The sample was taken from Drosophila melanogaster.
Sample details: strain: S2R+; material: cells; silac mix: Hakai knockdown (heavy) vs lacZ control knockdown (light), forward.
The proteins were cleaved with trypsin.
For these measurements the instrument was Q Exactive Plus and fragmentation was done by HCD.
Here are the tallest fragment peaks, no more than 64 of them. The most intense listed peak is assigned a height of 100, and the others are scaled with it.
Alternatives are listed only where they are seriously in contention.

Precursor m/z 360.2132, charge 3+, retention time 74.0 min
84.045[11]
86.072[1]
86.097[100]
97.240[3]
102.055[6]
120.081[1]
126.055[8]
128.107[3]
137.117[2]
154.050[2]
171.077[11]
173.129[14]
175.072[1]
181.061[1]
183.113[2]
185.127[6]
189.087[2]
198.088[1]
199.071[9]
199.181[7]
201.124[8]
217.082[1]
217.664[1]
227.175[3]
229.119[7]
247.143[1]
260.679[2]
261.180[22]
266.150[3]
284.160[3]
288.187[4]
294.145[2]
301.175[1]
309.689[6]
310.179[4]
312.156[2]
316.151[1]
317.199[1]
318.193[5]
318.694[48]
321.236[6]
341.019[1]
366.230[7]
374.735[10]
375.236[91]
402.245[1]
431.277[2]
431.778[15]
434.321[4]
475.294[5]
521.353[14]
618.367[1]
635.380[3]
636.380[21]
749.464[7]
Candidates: {"ESILDSLK[+8.0142]R[+10.0083]": "high"}
Mods: a heavy SILAC label on K8 and a heavy SILAC label on R9
Precursor mass error: +2.7 ppm
Matched intensity: 86%
Organism: Drosophila melanogaster
Order taken from the database: none
Fragment assignments: 185.127 -> y1; 321.236 -> y2; 434.321 -> y3; 217.664 -> y3 2+; 521.353 -> y4; 261.180 -> y4 2+; 636.380 -> y5; 318.694 -> y5 2+; 749.464 -> y6; 375.236 -> y6 2+; 431.778 -> y7 2+; 288.187 -> y7 3+; 475.294 -> y8 2+; 317.199 -> y8 3+; 217.082 -> b2; 618.367 -> y5-H2O; 309.689 -> y5-H2O 2+; 310.179 -> y5-NH3 2+; 366.230 -> y6-H2O 2+; 199.071 -> b2-H2O; 312.156 -> b3-H2O; 102.055 -> a1; 189.087 -> a2; 173.129 -> int(SI-CO); 183.113 -> int(SI-H2O); 199.181 -> int(IL-CO); 201.124 -> int(SI); 227.175 -> int(IL); 229.119 -> int(LD); 316.151 -> int(LDS); 84.045 -> Imm-E-H2O; 86.097 -> Imm-L/I